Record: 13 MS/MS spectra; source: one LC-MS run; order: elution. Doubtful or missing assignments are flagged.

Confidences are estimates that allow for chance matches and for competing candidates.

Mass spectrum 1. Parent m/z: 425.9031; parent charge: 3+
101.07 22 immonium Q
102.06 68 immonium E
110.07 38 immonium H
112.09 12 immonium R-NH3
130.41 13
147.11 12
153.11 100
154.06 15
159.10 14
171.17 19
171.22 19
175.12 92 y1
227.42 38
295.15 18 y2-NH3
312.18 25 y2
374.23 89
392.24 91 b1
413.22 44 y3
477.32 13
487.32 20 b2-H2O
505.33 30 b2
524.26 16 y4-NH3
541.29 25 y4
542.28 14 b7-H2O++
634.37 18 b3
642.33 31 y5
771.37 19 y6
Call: [+304.2054]-SLETQTHR, 0.99
Chemical formula: C46[13C]7H90N17[15N]O18

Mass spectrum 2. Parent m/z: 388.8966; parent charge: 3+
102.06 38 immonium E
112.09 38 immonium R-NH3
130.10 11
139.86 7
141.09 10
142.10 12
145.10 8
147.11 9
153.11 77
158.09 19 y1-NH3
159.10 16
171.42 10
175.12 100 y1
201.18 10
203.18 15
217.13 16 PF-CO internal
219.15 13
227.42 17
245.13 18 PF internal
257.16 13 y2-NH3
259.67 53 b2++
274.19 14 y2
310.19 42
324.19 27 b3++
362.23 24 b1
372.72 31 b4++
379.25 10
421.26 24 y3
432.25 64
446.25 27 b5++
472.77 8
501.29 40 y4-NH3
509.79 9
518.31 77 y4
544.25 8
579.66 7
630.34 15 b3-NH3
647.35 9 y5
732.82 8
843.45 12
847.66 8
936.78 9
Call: [+304.2054]-GREPFVR, 0.99
Chemical formula: C45[13C]7H85N16[15N]O13

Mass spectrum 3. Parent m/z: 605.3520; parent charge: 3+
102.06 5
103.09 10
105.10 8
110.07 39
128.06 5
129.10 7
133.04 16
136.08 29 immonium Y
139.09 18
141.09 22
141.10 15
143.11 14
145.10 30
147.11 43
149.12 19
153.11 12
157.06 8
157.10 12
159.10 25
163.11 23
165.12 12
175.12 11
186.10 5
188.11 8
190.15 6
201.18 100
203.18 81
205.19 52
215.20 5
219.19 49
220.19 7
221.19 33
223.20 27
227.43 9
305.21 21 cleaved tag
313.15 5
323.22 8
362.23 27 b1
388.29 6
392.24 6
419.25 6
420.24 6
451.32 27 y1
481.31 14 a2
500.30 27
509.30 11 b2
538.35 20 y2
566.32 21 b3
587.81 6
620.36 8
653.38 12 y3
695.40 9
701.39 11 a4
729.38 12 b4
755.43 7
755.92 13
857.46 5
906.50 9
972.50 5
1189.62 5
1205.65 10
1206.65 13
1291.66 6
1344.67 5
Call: [+304.2054]-GFGYK[+304.2054]DSK[+304.2054], 0.99
Chemical formula: C62[13C]21H132N19[15N]3O22

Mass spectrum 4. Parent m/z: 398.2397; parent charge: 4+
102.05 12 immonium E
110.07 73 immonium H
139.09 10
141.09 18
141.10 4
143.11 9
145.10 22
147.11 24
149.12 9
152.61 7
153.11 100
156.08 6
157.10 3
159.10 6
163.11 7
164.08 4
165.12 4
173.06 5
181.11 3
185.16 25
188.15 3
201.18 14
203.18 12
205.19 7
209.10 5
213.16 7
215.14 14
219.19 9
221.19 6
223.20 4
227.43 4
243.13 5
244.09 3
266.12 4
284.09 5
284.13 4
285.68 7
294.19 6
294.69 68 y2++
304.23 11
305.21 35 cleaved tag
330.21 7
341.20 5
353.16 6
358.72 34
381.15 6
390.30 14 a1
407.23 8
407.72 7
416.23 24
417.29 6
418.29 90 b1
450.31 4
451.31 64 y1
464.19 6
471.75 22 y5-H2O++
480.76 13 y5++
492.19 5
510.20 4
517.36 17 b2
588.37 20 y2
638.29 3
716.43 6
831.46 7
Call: [+304.2054]-IVINEEHK[+304.2054], 0.95
Chemical formula: C57[13C]14H120N18[15N]2O20

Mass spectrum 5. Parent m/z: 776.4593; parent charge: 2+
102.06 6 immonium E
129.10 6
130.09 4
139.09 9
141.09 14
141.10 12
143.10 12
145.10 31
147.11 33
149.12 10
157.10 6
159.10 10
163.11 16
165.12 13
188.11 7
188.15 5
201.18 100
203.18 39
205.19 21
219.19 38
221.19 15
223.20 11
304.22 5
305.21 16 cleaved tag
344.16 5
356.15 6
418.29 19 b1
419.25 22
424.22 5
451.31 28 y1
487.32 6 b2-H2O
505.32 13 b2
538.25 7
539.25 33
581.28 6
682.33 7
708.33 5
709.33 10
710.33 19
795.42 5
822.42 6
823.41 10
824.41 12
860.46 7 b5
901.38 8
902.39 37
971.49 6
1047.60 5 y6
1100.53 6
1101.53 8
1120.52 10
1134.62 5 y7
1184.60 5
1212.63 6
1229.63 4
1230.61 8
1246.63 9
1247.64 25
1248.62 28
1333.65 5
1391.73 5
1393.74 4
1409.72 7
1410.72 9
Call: [+304.2054]-LSPEEIQK[+304.2054], 0.90
Chemical formula: C55[13C]14H118N16[15N]2O21

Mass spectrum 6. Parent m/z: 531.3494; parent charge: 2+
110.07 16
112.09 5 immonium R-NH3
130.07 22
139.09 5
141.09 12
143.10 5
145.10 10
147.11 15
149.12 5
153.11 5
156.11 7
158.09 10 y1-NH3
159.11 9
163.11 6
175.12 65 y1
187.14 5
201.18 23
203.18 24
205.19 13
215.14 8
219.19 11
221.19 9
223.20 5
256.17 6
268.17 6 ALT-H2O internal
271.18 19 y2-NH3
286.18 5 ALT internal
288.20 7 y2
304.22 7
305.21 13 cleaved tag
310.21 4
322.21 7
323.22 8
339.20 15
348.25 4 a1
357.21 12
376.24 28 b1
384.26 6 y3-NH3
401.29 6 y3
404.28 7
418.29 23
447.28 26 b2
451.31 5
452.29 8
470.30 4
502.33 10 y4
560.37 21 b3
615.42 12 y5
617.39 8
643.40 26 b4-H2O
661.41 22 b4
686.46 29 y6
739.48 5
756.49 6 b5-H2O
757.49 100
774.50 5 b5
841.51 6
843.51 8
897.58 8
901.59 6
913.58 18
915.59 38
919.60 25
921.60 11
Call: [+304.2054]-AALTIIR, 0.50 or [+304.2054]-AAITILR, 0.50
Mass alone cannot separate the I and L versions.

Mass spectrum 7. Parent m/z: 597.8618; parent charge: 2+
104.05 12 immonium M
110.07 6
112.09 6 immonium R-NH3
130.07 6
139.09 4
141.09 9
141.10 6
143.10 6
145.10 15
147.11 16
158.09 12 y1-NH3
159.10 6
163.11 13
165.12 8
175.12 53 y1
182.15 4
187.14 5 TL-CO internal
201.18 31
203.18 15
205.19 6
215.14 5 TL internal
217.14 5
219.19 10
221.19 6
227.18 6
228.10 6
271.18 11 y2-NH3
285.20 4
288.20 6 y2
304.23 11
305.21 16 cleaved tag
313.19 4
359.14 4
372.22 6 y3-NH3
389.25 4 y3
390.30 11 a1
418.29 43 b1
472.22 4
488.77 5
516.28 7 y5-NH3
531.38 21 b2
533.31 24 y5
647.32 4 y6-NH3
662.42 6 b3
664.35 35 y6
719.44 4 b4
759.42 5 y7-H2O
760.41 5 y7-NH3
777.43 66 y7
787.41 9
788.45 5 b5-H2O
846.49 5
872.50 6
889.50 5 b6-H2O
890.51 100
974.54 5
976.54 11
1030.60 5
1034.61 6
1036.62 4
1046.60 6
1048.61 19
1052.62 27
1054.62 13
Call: [+304.2054]-ILMGSTLR, 0.99
Chemical formula: C45[13C]7H95N14[15N]O14S

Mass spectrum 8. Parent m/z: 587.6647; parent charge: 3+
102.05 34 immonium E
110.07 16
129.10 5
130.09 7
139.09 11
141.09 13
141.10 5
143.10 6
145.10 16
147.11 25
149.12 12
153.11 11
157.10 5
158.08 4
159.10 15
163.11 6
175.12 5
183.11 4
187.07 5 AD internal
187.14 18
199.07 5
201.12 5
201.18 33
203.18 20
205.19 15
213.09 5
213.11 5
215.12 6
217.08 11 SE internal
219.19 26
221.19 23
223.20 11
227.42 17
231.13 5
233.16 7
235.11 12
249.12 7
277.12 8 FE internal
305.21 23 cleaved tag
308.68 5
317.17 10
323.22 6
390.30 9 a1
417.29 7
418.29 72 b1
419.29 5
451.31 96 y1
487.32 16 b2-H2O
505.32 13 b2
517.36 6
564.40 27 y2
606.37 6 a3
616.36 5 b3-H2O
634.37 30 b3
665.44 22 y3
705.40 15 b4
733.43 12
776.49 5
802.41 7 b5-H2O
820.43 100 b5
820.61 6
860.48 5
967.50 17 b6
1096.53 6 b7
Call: [+304.2054]-LSEADFETLK[+304.2054], 0.99
Chemical formula: C65[13C]14H129N17[15N]2O25

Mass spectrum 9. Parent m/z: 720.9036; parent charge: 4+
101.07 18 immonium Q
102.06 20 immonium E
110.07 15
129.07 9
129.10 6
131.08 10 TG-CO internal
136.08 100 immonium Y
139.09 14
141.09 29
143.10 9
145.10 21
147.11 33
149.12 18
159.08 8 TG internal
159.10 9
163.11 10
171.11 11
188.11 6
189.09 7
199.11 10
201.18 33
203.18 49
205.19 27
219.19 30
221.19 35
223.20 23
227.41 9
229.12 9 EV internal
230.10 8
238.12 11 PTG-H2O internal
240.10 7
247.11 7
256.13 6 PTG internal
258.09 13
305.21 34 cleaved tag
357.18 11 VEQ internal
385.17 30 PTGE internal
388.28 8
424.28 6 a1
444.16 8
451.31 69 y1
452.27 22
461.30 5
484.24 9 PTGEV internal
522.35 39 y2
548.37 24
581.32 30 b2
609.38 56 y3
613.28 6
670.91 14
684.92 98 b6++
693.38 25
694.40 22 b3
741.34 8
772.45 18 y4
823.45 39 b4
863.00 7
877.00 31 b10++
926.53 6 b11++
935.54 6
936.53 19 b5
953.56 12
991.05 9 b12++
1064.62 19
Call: [+304.2054]-FELELK[+304.2054]PTGEVEQYSAK[+304.2054], 0.99
Chemical formula: C110[13C]21H210N29[15N]3O39

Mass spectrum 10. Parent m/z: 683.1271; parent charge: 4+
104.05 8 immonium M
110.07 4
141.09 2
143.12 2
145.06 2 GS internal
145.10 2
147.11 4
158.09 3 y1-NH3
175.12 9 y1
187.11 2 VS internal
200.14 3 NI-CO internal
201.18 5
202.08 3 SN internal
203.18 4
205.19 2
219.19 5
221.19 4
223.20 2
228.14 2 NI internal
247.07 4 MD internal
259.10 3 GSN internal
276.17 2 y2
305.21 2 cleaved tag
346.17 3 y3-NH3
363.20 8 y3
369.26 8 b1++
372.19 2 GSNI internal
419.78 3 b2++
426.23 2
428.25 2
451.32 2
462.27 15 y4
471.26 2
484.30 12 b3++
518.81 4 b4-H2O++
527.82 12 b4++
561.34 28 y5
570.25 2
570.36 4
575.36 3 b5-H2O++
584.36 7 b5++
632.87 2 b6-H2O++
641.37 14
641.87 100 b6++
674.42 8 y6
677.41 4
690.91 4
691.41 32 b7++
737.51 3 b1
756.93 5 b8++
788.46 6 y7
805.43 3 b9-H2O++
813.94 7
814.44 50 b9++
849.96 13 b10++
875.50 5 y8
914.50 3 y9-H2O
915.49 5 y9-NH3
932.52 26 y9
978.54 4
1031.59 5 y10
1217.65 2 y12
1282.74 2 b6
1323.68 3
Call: [+304.2054]-K[+304.2054]TESIDVMDAVGSNIVVSTR, 0.99
Chemical formula: C102[13C]14H201N31[15N]2O39S

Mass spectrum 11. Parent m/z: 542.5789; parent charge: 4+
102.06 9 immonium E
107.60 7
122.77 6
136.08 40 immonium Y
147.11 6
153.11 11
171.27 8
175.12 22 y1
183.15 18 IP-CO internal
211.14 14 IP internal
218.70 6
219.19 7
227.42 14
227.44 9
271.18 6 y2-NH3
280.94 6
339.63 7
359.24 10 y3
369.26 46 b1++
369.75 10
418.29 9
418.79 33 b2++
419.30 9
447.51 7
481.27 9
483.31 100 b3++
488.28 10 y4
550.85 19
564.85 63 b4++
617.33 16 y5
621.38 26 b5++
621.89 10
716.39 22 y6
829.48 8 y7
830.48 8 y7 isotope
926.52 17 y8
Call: [+304.2054]-K[+304.2054]VEYIPLVEEALR, 0.99
Chemical formula: C86[13C]14H167N23[15N]2O27

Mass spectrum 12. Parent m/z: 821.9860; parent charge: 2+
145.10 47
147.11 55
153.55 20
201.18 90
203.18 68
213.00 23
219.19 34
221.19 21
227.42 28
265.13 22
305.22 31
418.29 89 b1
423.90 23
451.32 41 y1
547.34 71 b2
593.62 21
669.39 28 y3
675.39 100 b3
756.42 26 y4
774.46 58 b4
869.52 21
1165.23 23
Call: [+304.2054]-LEQVLSSMK[+304.2054], 0.99
Chemical formula: C58[13C]14H127N17[15N]2O21S

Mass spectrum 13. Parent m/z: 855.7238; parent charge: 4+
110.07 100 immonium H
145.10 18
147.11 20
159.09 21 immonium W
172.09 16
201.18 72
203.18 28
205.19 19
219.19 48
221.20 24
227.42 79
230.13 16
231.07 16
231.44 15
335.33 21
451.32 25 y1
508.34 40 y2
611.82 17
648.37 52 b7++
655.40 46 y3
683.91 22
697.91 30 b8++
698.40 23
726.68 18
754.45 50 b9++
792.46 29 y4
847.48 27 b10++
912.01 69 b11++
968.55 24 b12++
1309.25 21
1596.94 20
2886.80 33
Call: [+304.2054]-TVGGK[+304.2054]EDVIWELLNHAQEHFGK[+304.2054], 0.90
Chemical formula: C134[13C]21H243N40[15N]3O43

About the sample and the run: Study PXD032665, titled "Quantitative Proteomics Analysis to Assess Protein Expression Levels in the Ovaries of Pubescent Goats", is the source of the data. The sample was sourced from Capra hircus. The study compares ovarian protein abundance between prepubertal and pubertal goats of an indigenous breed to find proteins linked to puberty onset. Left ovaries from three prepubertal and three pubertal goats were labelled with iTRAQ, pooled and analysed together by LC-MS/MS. The sample: strain: Anhui white goat; material: ovary; itraq mix: prepubertal and pubertal ovaries. Digestion: trypsin. For these measurements the instrument was Q Exactive HF.